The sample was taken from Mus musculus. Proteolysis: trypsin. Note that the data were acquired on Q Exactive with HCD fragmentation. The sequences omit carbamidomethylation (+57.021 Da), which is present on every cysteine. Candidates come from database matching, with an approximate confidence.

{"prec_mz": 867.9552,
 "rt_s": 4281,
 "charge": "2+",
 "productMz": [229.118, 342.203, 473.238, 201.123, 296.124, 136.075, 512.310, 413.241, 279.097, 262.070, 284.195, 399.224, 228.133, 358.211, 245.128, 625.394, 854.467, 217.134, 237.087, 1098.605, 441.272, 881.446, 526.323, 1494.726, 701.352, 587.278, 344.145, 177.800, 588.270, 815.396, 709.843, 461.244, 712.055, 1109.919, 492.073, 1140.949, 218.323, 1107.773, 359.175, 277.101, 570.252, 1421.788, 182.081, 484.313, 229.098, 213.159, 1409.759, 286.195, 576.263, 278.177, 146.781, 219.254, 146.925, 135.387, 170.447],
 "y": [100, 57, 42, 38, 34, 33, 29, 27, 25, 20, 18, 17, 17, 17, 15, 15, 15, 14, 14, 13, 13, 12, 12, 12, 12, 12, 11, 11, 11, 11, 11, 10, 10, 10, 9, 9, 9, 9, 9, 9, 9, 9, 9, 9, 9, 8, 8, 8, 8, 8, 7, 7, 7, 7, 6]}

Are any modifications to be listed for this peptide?
No.

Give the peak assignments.
- 182.081: y1+ +Y
- 296.124: y2+ +N
- 881.446: y7+
- 229.118: b2+ +VE
- 342.203: b3+ +I
- 441.272: b4+ +V
- 512.310: b5+ +A
- 625.394: b6+ +I
- 854.467: b8+ +ND
- 279.097: y2-NH3+
- 1421.788: b13-H2O+
- 201.123: a2+
- 484.313: a5+
- 213.159: internal-IV
- 217.134: internal-PF-CO
- 228.133: internal-IN
- 245.128: internal-PF
- 284.195: internal-IVA
- 358.211: internal-PFI
- 413.241: internal-EIVA
- 473.238: internal-DPFI
- 136.075: immonium Y

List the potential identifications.
- VEIVAINDPFIDLNY - confident, 99%

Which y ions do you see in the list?
y1, y2 and y7.

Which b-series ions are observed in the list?
b2, b3, b4, b5, b6 and b8.

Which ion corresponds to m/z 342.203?
The ion b3+ gives the peak at m/z 342.203; it corresponds to the first 3 residues (VEI), charge 1+.

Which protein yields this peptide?
Glyceraldehyde-3-phosphate dehydrogenase (Gapdh, P16858), residues 26 to 40; the same sequence is also encoded elsewhere (other genes: 2).